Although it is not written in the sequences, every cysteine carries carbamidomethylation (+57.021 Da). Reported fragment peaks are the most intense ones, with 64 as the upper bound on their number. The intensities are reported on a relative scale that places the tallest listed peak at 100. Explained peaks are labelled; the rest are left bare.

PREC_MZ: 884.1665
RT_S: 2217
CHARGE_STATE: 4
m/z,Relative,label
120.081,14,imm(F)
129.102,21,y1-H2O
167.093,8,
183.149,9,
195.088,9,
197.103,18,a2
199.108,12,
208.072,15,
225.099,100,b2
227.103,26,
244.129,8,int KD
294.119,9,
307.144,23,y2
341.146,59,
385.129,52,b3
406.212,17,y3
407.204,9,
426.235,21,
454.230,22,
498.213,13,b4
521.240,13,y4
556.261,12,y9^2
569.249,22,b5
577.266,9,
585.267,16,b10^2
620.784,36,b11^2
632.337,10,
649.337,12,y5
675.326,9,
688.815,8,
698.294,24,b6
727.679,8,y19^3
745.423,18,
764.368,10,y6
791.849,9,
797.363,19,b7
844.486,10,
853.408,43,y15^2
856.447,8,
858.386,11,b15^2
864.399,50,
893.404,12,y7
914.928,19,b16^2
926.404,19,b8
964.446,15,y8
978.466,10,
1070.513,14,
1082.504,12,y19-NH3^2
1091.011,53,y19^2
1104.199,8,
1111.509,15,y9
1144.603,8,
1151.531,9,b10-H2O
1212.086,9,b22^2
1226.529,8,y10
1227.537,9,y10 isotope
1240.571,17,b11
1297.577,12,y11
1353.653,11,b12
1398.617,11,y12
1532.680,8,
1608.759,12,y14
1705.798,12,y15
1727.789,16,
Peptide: SHCIAEVEKDAIPENLPPLTADFAEDKDVCK plus a sodium ion in place of a proton (+21.982 Da), site not determined (confidence 90%)
Protein match: Albumin (ALB, P02769)
Neutral mass: 3532.637 Da

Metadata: Sample from Homo sapiens. Sample details: strain: TC-71; material: extracellular vesicles from cell culture medium; health: Ewing sarcoma; medium: IMDM with 10% vesicle-depleted fetal bovine serum; time: 24 h conditioning; extract: RIPA lysate, tryptic digest. The proteins underwent trypsin digestion. Spectra were acquired on Q Exactive.